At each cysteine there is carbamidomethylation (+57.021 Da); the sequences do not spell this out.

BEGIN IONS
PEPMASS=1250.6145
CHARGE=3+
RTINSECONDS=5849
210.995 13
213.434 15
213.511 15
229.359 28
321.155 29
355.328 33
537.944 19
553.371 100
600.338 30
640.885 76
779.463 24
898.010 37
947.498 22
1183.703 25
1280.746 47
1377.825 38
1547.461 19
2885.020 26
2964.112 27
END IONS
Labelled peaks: 553.371 y5, 779.463 y7 +PE, 1183.703 y11, 1280.746 y12 +P, 640.885 y12++, 1377.825 y13 +P, 898.010 y18-H3PO4++
Possible peptides:
1. KPSKYPLCSADAAVSTT(+79.97)PPGS(+79.97)PPPPPPLPEPPVLK (very weak)
2. KPSKYPLCSADAAVS(+79.97)TTPPGS(+79.97)PPPPPPLPEPPVLK (very weak)
3. KPSKYPLCS(+79.97)ADAAVSTTPPGS(+79.97)PPPPPPLPEPPVLK (very weak)
4. KPS(+79.97)KYPLCSADAAVSTTPPGS(+79.97)PPPPPPLPEPPVLK (very weak)
The doubt is over which residue is modified.
Precursor neutral mass: 3748.822 Da

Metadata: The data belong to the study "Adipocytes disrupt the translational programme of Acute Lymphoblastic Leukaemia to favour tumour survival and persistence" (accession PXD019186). Sample: Homo sapiens. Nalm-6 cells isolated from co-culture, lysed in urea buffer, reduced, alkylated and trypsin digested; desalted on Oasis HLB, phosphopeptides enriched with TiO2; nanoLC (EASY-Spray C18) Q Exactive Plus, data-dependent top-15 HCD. The sample: strain: Nalm-6; material: leukaemia cells isolated from co-culture; health: acute lymphoblastic leukaemia; medium: RPMI 1640 with 10% FBS; extract: phosphopeptides (TiO2 enrichment). The protease here was trypsin.